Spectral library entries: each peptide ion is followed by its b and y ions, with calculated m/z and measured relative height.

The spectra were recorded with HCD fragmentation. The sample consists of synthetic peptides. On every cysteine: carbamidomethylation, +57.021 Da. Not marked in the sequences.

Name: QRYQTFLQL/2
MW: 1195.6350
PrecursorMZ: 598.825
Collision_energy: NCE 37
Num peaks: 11
132.102 20 y1
260.160 13 y2
285.167 13 b2
288.648 4 b4(2+)
339.172 11 b5(2+)
448.230 7 b3
576.289 24 b4
677.337 72 b5
824.405 100 b6
937.489 44 b7
1065.548 9 b8

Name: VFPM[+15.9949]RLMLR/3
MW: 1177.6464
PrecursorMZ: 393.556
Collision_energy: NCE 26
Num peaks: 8
175.119 3 y1
210.125 1 y3(2+)
247.144 6 b2
288.203 1 y2
418.236 7 y6(2+)
419.243 5 y3
466.762 100 y7(2+)
540.296 9 y8(2+)

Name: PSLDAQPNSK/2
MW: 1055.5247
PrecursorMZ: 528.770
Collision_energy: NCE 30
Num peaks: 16
147.113 23 y1
185.092 71 b2
234.145 19 y2
298.176 11 b3
348.188 3 y3
413.203 27 b4
436.727 3 y8(2+)
445.241 100 y4
480.243 3 y9(2+)
484.240 9 b5
573.299 9 y5
612.299 18 b6
644.336 33 y6
759.363 56 y7
872.447 62 y8
959.479 77 y9

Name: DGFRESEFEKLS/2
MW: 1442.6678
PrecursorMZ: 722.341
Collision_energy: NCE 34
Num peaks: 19
106.050 2 y1
173.056 1 b2
219.134 14 y2
320.124 1 b3
347.229 20 y3
411.175 3 b7(2+)
484.709 2 b8(2+)
549.230 1 b9(2+)
605.268 4 b5
613.278 7 b10(2+)
623.340 1 y5
636.317 2 y10(2+)
664.828 8 y11(2+)
669.820 78 b11(2+)
692.300 6 b6
821.342 53 b7
968.411 41 b8
1097.453 100 b9
1225.548 22 b10

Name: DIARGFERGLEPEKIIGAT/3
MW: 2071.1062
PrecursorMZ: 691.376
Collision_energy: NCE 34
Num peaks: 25
120.066 36 y1
191.103 22 y2
229.118 7 b2
248.124 6 y3
300.155 2 b3
361.208 12 y4
414.745 1 y8(2+)
456.257 6 b4
473.249 8 b8(2+)
501.759 2 b9(2+)
513.278 1 b5
558.301 7 b10(2+)
602.387 1 y6
622.823 74 b11(2+)
642.370 23 y12(2+)
660.346 1 b6
671.349 8 b12(2+)
735.870 83 b13(2+)
789.389 5 b7
799.918 100 b14(2+)
808.936 4 y15(2+)
856.460 31 b15(2+)
913.002 8 b16(2+)
941.513 5 b17(2+)
977.031 2 b18(2+)

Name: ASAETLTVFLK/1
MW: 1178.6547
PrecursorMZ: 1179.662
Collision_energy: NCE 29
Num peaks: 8
407.265 72 y3
506.334 100 y4
573.288 53 b6
607.381 99 y5
674.336 75 b7
773.404 75 b8
821.513 54 y7
920.472 43 b9

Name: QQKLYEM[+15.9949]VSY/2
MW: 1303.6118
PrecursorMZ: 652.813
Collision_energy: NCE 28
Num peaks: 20
182.081 43 y1
257.124 10 b2
269.113 100 y2
368.182 11 y3
385.219 2 b3
395.708 2 b6(2+)
469.226 32 b7(2+)
498.303 7 b4
515.217 6 y4
518.760 19 b8(2+)
562.276 18 b9(2+)
661.367 6 b5
790.409 6 b6
807.323 4 y6
920.407 30 y7
937.445 15 b7
1036.513 15 b8
1048.502 11 y8
1123.545 4 b9
1176.561 1 y9

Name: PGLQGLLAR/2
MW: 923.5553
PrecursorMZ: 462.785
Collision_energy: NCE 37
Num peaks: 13
155.081 77 b2
175.119 28 y1
246.156 8 y2
268.166 20 b3
359.240 9 y3
396.224 6 b4
453.246 1 b5
472.324 7 y4
529.346 66 y5
566.330 1 b6
657.404 57 y6
770.488 25 y7
827.510 100 y8

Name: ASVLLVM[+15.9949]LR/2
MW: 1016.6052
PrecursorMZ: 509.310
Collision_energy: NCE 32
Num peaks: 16
159.076 12 b2
175.119 7 y1
258.145 24 b3
267.657 1 y4(2+)
288.203 6 y2
324.199 3 y5(2+)
371.229 18 b4
380.741 5 y6(2+)
430.275 1 y7(2+)
435.238 17 y3
484.313 2 b5
534.307 75 y4
647.391 100 y5
760.475 72 y6
859.543 10 y7
946.575 2 y8

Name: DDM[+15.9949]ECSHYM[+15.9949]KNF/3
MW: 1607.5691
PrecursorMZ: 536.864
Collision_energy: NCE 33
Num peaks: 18
166.086 99 y1
231.061 100 b2
280.129 61 y2
359.665 9 y5(2+)
378.097 49 b3
408.224 32 y3
428.195 19 y6(2+)
471.711 46 y7(2+)
507.139 5 b4
551.726 79 y8(2+)
555.260 19 y4
616.247 83 y9(2+)
689.765 39 y10(2+)
718.323 23 y5
747.278 5 y11(2+)
855.382 8 y6
942.414 9 y7
1102.444 3 y8

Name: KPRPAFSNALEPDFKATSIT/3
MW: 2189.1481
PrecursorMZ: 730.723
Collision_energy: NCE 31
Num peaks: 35
120.066 19 y1
226.155 1 b2
233.150 5 y2
320.182 1 y3
382.256 3 b3
392.727 2 b7(2+)
441.732 4 y8(2+)
449.748 26 b8(2+)
485.267 100 b9(2+)
490.258 27 y9(2+)
492.266 1 y5
541.809 54 b10(2+)
606.330 70 b11(2+)
620.361 5 y6
654.857 1 b12(2+)
697.414 5 b6
703.862 1 y13(2+)
712.370 3 b13(2+)
747.378 11 y14(2+)
767.430 10 y7
784.446 3 b7
785.904 3 b14(2+)
849.952 2 b15(2+)
882.457 4 y8
885.470 3 b16(2+)
898.489 8 b8
935.994 2 b17(2+)
969.526 22 b9
979.509 55 y9
979.510 55 b18(2+)
1036.052 4 b19(2+)
1082.611 12 b10
1108.552 8 y10
1211.653 24 b11
1221.636 3 y11

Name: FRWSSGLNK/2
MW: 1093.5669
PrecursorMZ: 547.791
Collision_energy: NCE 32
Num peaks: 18
147.113 56 y1
216.134 1 y4(2+)
261.156 52 y2
304.177 15 b2
361.174 2 b6(2+)
374.240 4 y3
417.716 3 b7(2+)
431.261 6 y4
474.257 1 y8(2+)
490.256 3 b3
518.293 5 y5
577.288 10 b4
605.325 5 y6
664.320 10 b5
721.342 69 b6
791.405 16 y7
834.426 100 b7
948.469 67 b8